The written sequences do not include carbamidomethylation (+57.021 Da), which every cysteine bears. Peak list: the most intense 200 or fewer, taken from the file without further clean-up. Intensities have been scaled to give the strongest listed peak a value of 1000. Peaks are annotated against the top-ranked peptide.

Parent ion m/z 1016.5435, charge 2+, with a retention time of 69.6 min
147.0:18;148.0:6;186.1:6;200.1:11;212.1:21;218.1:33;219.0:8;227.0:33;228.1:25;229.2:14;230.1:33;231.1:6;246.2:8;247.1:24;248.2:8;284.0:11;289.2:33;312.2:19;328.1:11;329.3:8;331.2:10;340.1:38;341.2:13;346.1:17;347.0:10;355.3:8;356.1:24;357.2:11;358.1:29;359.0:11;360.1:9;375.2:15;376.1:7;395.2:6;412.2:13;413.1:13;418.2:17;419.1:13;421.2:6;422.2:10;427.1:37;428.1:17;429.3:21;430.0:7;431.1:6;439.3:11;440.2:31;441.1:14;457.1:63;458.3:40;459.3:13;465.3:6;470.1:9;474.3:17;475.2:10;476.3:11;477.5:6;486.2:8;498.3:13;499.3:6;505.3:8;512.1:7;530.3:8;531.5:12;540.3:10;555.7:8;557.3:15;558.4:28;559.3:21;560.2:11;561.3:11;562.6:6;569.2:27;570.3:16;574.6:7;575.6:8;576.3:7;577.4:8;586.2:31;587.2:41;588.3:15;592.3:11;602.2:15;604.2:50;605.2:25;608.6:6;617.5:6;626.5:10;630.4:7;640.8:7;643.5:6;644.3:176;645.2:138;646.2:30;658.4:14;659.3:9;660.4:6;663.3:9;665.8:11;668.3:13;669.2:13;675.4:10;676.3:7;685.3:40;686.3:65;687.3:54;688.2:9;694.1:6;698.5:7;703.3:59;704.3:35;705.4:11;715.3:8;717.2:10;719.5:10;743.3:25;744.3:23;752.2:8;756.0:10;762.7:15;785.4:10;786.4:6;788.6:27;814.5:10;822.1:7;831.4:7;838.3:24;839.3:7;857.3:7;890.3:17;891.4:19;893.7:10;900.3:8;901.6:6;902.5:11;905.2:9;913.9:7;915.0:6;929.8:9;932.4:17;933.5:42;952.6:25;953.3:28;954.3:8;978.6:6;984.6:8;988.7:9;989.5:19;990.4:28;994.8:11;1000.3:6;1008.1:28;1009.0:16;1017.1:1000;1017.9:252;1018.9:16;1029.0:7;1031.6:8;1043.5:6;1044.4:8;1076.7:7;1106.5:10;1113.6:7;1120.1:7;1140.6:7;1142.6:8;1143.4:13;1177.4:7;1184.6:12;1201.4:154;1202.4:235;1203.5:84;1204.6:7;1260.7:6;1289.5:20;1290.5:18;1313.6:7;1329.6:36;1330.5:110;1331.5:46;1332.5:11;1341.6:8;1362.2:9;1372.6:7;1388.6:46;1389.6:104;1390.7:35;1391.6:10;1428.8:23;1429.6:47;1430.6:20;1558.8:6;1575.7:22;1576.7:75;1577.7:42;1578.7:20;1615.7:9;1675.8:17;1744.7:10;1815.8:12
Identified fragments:
147.0	y1 +K
218.1	y2 +A
289.2	y3 +A
418.2	y4 +E
644.3	y6 +PE
743.3	y7 +V
890.3	y8 +F
989.5	y9 +V
1201.4	y11 +PD
1329.6	y12 +K
1428.8	y13 +V
1575.7	y14 +F
788.6	y14(2+)
838.3	y15(2+) +V
952.6	y17(2+) +TQ
230.1	b3 +GAT
358.1	b4 +Q
457.1	b5 +V
604.2	b6 +F
703.3	b7 +V
831.4	b8 +K
1043.5	b10 +PD
1142.6	b11 +V
1289.5	b12 +F
1388.6	b13 +V
340.1	b4-H2O
440.2	b5-NH3
586.2	b6-H2O
587.2	b6-NH3
685.3	b7-H2O
686.3	b7-NH3
588.3	b6-NH3 iso1
605.2	b6 iso1
704.3	b7 iso1
1290.5	b12 iso1
Best hit: GATQVFVKPDVFVPEEAAK
Posterior probability: 99%
Theoretical neutral mass: 2031.0677 Da
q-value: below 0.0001
Protein match: Copper amine oxidase domain protein (HMPREF0389_01546, D6GTV7)
Residues: 226-244
Stretches of unproven order: G1-A2, P9-D10, P14-E15

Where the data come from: Origin (species): Filifactor alocis. Recorded for this sample: material: cells; medium: fastidious anaerobe agar; time: 3 days; extract: tryptic digest (PreOmics iST). Proteolysis was carried out with trypsin. Instrument and fragmentation method: Orbitrap Fusion, HCD. The fragment scans are low resolution (about ±0.5 m/z).